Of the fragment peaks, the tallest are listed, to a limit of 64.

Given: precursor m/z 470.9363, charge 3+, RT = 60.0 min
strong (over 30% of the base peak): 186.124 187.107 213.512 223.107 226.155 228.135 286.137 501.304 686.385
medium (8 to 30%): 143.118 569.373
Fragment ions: 501.304 [y4+], 686.385 [y6+ +AN], 228.135 [b2+ +LN], 286.137 [internal-VAD]
Best match: LNVADVLANPKEK
Confidence: 90%
Alternative assignments: nothing close
Molecular formula: C62H107N17O20; Monoisotopic mass: 1409.7878 Da; Precursor error: -0.5 ppm; Share of listed intensity explained: 36%; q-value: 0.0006; Precursor neutral mass: 1409.787 Da

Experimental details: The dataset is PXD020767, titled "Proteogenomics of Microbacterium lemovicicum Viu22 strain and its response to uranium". The sample was prepared from Microbacterium sp. LEw-1055. Sample details: strain: Viu22. Enzyme: trypsin. What were the spectra measured on? Q Exactive HF.